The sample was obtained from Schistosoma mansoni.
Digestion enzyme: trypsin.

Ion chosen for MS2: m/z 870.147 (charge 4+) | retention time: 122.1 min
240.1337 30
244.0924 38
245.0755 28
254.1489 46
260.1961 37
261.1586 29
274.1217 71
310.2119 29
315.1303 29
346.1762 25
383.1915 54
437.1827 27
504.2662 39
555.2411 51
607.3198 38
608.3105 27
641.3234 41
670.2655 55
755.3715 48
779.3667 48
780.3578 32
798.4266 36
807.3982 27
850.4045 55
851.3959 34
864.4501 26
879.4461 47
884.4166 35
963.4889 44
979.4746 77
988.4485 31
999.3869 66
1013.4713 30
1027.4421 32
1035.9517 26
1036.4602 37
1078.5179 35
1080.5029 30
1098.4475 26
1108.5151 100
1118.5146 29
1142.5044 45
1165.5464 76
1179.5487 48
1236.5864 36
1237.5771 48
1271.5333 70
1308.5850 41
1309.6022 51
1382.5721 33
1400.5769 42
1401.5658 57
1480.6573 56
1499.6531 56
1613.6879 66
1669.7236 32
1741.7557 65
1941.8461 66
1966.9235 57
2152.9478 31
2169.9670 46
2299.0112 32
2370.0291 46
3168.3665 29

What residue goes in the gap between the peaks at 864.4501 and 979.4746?
Gap: 115.0245 | Match: aspartate (D) | Residue mass: 115.0269

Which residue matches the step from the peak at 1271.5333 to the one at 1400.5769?
Here the gap is 129.0436, a match for glutamate (E) with its residue mass of 129.0426.

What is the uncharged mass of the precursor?
Applying (m/z − 1.00728) × 4 yields 3476.559 Da.

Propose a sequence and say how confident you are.
VPLPGVEGDDEAEVEAEKNVEEEEENHDEIK (confidence 98%)

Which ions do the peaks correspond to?
internal-EN (244.09) | internal-DE (245.08) | internal-PGV (254.15) | y(2) (260.20) | b(3) (310.21) | internal-PGVE (383.19) | y(4) (504.27) | internal-PGVEGD (555.24) | y(5) (641.32) | y(6) (755.37) | b(9) (864.45) | y(7) (884.42) | b(10) (979.47) | y(8) (1013.47) | y(17)-NH3(2+) (1027.44) | y(17)(2+) (1035.95) | y(17)(2+)+i (1036.46) | b(11) (1108.52) | y(9) (1142.50) | b(12) (1179.55) | y(10) (1271.53) | b(13) (1308.59) | y(11)-H2O (1382.57) | y(11) (1400.58) | y(12) (1499.65) | y(13) (1613.69) | y(14) (1741.76) | y(16) (1941.85) | y(18)-NH3 (2152.95) | y(18) (2169.97) | y(19) (2299.01) | y(20) (2370.03) | y(28) (3168.37)

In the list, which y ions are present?
y2, y4, y5, y6, y7, y8, y9, y10, y11, y12, y13, y14, y16, y17, y18, y19, y20 and y28.

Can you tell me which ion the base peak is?
m/z: 1108.5151 | Ion: b(11) | Description: the first 11 residues (VPLPGVEGDDE), charge 1+